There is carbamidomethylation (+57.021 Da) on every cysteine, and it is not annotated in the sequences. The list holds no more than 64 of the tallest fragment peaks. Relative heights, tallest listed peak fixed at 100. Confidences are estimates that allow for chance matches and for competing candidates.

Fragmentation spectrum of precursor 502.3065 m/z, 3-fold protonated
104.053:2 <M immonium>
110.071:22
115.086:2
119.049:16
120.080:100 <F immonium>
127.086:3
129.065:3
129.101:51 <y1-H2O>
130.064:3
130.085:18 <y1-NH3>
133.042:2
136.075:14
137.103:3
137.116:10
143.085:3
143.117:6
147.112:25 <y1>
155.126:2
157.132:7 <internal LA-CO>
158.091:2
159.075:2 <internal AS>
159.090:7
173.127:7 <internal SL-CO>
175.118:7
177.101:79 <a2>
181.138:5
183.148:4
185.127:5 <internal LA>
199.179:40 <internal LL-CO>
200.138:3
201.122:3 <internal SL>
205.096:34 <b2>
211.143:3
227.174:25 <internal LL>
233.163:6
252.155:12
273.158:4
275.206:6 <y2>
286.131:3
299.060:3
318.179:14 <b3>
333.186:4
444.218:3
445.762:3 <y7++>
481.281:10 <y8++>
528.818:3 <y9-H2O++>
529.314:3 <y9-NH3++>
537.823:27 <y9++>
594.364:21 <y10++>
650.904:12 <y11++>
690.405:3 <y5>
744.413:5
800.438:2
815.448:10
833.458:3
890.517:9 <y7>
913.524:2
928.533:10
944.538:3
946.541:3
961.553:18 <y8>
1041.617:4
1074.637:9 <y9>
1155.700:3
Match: GFLLLASLRQMKK
Probability: 99%
PTMs: none | Molecular formula: C69H121N19O16S | Calculated mass: 1503.8959 Da | Explained intensity: 73% | Backbone bonds with an ion: 8 of 12 | Protein match: Thrombospondin-1 (THBS1, P07996) | Location: 87-99 | Precursor neutral mass: 1503.898 Da | Order not shown by the fragments: G1-F2, S7-L8, R9-M11

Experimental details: This sample is of Homo sapiens origin. Recorded for this sample: strain: MDA-MB-231; material: conditioned medium (secretome); method: SILAC, Q Exactive. The digestion used trypsin. Fragmentation type: HCD.